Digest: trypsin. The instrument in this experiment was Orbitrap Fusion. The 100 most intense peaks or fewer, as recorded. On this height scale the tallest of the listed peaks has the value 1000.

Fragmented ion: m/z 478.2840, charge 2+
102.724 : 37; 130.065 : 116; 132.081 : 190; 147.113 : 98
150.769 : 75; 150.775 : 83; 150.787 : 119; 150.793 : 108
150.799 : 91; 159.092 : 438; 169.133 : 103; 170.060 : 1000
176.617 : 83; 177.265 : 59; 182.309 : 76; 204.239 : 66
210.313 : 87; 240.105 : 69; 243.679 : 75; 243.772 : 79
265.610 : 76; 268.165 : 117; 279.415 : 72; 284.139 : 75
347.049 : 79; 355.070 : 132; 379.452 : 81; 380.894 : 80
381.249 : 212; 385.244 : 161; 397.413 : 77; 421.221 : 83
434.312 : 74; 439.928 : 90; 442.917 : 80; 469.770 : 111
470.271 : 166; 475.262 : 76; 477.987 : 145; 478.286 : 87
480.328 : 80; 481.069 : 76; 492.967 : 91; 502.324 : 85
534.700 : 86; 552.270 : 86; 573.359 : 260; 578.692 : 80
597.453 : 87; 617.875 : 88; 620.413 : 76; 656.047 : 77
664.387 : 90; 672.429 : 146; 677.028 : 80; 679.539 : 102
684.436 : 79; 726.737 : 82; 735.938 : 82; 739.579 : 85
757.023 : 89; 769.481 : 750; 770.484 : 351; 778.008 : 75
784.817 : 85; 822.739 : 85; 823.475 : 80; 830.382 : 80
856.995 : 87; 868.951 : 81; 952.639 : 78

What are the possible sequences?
{"WPVALIEK": "near certain"}

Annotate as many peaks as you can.
147.11 -> y1; 159.09 -> Imm-W; 268.17 -> internal PVA; 284.14 -> b2; 381.25 -> internal PVAL; 385.24 -> y7²⁺; 469.77 -> parent-NH3²⁺; 478.29 -> parent²⁺; 502.32 -> y4; 573.36 -> y5; 672.43 -> y6; 769.48 -> y7; 770.48 -> y7 M+1

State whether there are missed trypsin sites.
No, none.

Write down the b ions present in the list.
b2.

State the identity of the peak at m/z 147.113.
m/z 147.113, ion y1, the last residue (K), charge 1+.

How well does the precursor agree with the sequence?
m/z (calc) = 478.2842; error = -0.4 ppm.